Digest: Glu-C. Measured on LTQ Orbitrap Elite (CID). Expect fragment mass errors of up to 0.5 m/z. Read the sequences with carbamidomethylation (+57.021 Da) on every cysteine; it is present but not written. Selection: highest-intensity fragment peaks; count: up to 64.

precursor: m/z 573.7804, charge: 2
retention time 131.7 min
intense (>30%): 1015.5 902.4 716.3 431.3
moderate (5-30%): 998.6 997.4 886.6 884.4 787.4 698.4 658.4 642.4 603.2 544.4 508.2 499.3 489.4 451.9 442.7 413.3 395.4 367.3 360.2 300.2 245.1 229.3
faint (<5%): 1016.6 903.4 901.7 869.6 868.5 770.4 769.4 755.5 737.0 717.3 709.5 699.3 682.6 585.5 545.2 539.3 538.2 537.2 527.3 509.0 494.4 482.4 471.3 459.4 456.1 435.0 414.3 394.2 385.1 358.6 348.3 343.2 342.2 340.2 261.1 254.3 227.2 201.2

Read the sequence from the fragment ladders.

A neutral mass of 1145.546 Da follows from the precursor at m/z 573.7804 with charge 2+.

y ladder from the C-terminus, baseline water + proton = 19.018:
y2 245.1: +226.1 = tentatively E + P, or L/I + L/I, order unknown
y3 360.2: +115.1 = D
y4 431.3: +71.1 = A
y5 544.4: +113.1 = L/I
y6 658.4: +114.0 = N
y8 886.6: +228.2 = tentatively D + L/I, or E + V, or M + P, or N + N, order unknown
The gap from the last y ion to the whole peptide (MH+) is 260.0, which corresponds to tentatively E + M, or F + L/I, or L/I + M(+15.99), or P + Y, order unknown

Starting from a proton (1.007), the b series reads from the N-terminus:
b2 261.1: +260.1 = tentatively E + M, or F + L/I, or L/I + M(+15.99), or P + Y, order unknown
b? 603.2: +342.1 = tentatively R + W, order unknown
b? 716.3: +113.1 = L/I
b? 787.4: +71.1 = A
b? 902.4: +115.0 = D
b? 1015.5: +113.1 = L/I
MH+ minus water minus the last b ion: 113.0 = L/I

Sequence with mass gaps: [260.1 Da][228.2 Da]NLADLL. Any L could be I.

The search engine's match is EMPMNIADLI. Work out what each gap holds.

EM accounts for the 260.1 gap (calc. 260.083).
PM accounts for the 228.2 gap (calc. 228.093).
The whole peptide comes to 1145.546 Da, against 1145.546 measured.

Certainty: 0.99
Marked peaks: 227.2 y2-H2O, 245.1 y2, 261.1 b2, 340.2 b3-H2O, 342.2 y3-H2O, 343.2 y3-NH3, 360.2 y3, 413.3 y4-H2O, 414.3 y4-H2O M+1, 431.3 y4, 471.3 b4-H2O, 544.4 y5, 545.2 y5 M+1, 603.2 b5, 658.4 y6, 698.4 b6-H2O, 716.3 b6, 717.3 b6 M+1, 769.4 b7-H2O, 770.4 b7-NH3, 787.4 b7, 868.5 y8-H2O, 884.4 b8-H2O, 886.6 y8, 902.4 b8, 903.4 b8 M+1, 997.4 b9-H2O, 1015.5 b9, 1016.6 b9 M+1